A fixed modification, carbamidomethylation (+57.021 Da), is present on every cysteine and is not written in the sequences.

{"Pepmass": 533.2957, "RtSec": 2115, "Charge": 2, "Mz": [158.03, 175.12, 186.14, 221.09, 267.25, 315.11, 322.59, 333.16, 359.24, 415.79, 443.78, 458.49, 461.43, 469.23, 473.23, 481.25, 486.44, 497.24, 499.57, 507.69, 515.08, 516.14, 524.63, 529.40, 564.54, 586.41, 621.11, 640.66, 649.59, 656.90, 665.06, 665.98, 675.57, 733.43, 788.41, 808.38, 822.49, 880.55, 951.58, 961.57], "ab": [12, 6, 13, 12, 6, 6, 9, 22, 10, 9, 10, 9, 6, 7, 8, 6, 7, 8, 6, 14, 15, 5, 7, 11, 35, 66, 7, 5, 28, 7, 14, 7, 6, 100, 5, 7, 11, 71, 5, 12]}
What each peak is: y1 +R at 175.12, y3 +AL at 359.24, y4 +V at 458.49, y5 +A at 529.40, y6 +G at 586.41, y7 +F at 733.43, y8 +F at 880.55, y9 +A at 951.58, b2 +NA at 186.14, b3 +F at 333.16, b3-H2O at 315.11, a2 or y1-NH3 at 158.03
Call: NAFFGAVALR
Estimated confidence: 0.99
Mods: none; Calculated mass: 1064.5767 Da; Precursor mass error: +0.1 ppm; Intensity explained: 54%; Backbone bonds with an ion: 8 of 9; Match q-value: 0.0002; Measured neutral mass: 1064.577 Da; Order not fixed by the main ion series: A8-L9

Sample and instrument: Recorded for this sample: run type: fraction series; organism: Candidatus Nanohaloarchaeum antarcticus with Halorubrum lacusprofundi (enrichment co-culture); material: cells (whole cell protein extract); extract: SDS-PAGE gel slice, in-gel trypsin digest; fraction: gel slice 95-175 kDa. The peptides result from digestion with trypsin. Instrument = Orbitrap Fusion Lumos. Expect fragment mass errors of up to 0.5 m/z.